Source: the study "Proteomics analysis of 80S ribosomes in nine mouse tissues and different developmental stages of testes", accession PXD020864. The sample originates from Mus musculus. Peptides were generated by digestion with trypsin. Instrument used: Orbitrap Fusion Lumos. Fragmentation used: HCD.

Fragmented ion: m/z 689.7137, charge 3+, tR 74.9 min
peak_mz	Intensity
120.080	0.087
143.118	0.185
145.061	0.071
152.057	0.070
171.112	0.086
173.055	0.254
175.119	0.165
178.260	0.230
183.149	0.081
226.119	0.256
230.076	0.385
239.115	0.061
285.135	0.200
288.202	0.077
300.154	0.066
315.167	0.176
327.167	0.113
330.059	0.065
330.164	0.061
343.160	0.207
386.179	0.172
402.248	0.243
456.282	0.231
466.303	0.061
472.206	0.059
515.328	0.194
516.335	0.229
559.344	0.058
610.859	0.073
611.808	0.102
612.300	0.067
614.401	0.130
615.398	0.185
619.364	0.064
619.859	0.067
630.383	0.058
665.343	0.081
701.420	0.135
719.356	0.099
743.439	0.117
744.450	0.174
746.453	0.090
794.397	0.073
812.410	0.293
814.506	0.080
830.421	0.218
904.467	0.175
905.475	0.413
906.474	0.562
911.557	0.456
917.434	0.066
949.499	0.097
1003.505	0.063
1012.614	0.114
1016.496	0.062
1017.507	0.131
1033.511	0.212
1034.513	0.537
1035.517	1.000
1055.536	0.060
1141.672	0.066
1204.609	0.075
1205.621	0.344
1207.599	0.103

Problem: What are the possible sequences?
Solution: FHTPISFPQTPLAALAVEK (0.99)

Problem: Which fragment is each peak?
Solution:
120.080  immonium F
285.135  b2+
300.154  int(AVE)
327.167  int(PQT)
386.179  b3+
456.282  y9++
466.303  int(PLAAL)
559.344  y5+
619.364  y12++
630.383  y6+
665.343  b6-H2O+
701.420  y7+
812.410  b7-H2O+
814.506  y8+
830.421  b7+
911.557  y9+
1012.614  y10+
1055.536  b9+

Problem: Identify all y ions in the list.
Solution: y5, y6, y7, y8, y9, y10 and y12.

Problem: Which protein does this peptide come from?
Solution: Novel Thioesterase superfamily domain and Saposin A-type domain containing protein (0610012H03Rik) (Them7, Q9DCP4), residues 122 to 140.

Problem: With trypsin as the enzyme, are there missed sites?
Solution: No.

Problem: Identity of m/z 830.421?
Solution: m/z 830.421 is assigned as b7+, that is, the first 7 residues (FHTPISF), charge 1+.